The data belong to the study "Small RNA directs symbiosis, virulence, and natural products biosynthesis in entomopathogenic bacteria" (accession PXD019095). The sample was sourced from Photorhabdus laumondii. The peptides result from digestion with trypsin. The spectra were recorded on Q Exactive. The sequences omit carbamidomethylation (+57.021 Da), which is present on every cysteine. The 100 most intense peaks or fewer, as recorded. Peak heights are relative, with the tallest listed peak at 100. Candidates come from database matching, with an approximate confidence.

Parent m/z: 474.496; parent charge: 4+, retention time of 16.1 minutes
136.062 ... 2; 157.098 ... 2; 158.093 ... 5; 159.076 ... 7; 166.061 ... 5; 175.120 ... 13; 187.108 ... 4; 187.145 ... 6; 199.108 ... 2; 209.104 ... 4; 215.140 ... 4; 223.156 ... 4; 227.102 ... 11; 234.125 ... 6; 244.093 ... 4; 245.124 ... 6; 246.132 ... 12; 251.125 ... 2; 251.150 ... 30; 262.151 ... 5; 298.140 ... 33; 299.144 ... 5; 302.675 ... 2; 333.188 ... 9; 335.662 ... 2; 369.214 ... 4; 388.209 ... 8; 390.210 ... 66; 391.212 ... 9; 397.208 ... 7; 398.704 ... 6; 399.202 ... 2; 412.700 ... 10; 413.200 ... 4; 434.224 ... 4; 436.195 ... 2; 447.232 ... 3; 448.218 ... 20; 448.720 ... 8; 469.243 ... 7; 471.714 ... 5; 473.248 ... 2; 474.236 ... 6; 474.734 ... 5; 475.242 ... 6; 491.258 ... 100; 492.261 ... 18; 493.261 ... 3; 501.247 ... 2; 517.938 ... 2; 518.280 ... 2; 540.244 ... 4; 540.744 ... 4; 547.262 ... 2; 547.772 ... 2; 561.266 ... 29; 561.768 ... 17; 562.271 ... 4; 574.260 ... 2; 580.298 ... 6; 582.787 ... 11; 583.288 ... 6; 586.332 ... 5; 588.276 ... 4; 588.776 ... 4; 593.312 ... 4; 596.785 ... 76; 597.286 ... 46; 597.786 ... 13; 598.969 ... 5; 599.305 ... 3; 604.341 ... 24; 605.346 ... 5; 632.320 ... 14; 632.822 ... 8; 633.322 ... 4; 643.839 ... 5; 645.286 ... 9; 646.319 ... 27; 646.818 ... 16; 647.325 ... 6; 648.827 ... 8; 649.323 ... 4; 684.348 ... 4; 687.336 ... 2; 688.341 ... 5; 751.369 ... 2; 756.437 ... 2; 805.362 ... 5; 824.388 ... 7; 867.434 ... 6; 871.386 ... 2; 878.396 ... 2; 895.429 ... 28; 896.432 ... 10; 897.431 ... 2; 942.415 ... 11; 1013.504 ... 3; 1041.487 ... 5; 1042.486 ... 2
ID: LHHANNHAPEAVITGASR
How sure: 99%
Alternatives: none close
Modified residues: none; Chemical formula: C80H127N29O25; Intensity explained: 78%; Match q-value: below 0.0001; Protein match: Tol-Pal system protein TolQ (tolQ, A0A6L9JEY7); Taxon: Photorhabdus laumondii
Peak labels:
y1	175.120
y2	262.151
y3	333.188
y4	390.210
y5	491.258
y5^2+	246.132
y6	604.341
y6^2+	302.675
b2	251.150
b3	388.209
b6	687.336
b7	824.388
b7^2+	412.700
b8	895.429
b8^2+	448.218
b10^2+	561.266
b11^2+	596.785
b12^2+	646.319
y1-NH3	158.093
y2-NH3	245.124
y6-H2O	586.332
y8-H2O	756.437
b8-NH3	878.396
b11-NH3^2+	588.276
a2	223.156
a8	867.434
parent^3+	632.320
TG internal	159.076
IT-CO internal	187.145
PE-CO internal	199.108
HA internal	209.104
IT internal	215.140
PE internal	227.102
APE internal	298.140
PEAV internal	397.208
APE internal isotope	299.144
y4 isotope	391.212
b7^2+ isotope	413.200
b8^2+ isotope	448.720
y5 isotope	492.261
y5 2nd isotope	493.261
b10^2+ isotope	561.768
b10^2+ 2nd isotope	562.271
b11-NH3^2+ isotope	588.776
b11^2+ isotope	597.286
b11^2+ 2nd isotope	597.786
y6 isotope	605.346
b12^2+ isotope	646.818
b12^2+ 2nd isotope	647.325
b8 isotope	896.432
b8 2nd isotope	897.431